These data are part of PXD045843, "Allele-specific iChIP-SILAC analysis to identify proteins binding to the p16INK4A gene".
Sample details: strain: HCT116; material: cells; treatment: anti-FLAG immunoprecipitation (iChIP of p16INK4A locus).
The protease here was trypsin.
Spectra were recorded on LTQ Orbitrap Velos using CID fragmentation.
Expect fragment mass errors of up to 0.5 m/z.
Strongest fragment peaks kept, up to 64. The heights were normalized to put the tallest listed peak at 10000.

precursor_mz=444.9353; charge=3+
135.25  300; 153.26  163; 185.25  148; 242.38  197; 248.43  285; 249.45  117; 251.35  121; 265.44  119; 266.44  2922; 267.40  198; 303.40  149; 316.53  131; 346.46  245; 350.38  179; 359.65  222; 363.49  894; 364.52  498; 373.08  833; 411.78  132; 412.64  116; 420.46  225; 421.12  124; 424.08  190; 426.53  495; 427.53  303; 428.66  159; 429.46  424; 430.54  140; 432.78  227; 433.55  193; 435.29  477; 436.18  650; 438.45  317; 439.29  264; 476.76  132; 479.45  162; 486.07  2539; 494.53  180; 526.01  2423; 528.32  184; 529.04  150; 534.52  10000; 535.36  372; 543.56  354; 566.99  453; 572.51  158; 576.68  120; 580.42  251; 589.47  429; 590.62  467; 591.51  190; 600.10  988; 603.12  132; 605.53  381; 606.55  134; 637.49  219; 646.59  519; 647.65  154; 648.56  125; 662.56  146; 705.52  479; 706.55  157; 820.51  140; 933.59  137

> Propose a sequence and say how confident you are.
#1 K(+6)LDPELHLDIK(+6), 0.99

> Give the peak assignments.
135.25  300 y1-H2O; 153.26  163 unassigned; 185.25  148 unassigned; 242.38  197 unassigned; 248.43  285 unassigned; 249.45  117 unassigned; 251.35  121 unassigned; 265.44  119 unassigned; 266.44  2922 y2; 267.40  198 unassigned; 303.40  149 unassigned; 316.53  131 unassigned; 346.46  245 b3-NH3; 350.38  179 unassigned; 359.65  222 unassigned; 363.49  894 b3; 364.52  498 unassigned; 373.08  833 y6++; 411.78  132 unassigned; 412.64  116 unassigned; 420.46  225 b7++; 421.12  124 unassigned; 424.08  190 unassigned; 426.53  495 unassigned; 427.53  303 unassigned; 428.66  159 unassigned; 429.46  424 unassigned; 430.54  140 unassigned; 432.78  227 unassigned; 433.55  193 unassigned; 435.29  477 unassigned; 436.18  650 unassigned; 438.45  317 unassigned; 439.29  264 unassigned; 476.76  132 unassigned; 479.45  162 unassigned; 486.07  2539 y8++; 494.53  180 unassigned; 526.01  2423 unassigned; 528.32  184 unassigned; 529.04  150 unassigned; 534.52  10000 b9++; 535.36  372 unassigned; 543.56  354 y9++; 566.99  453 unassigned; 572.51  158 unassigned; 576.68  120 unassigned; 580.42  251 unassigned; 589.47  429 b5; 590.62  467 unassigned; 591.51  190 unassigned; 600.10  988 y10++; 603.12  132 unassigned; 605.53  381 unassigned; 606.55  134 unassigned; 637.49  219 unassigned; 646.59  519 unassigned; 647.65  154 unassigned; 648.56  125 unassigned; 662.56  146 unassigned; 705.52  479 unassigned; 706.55  157 unassigned; 820.51  140 unassigned; 933.59  137 unassigned

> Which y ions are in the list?
y2, y6, y8, y9 and y10.

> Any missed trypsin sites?
No missed cleavages.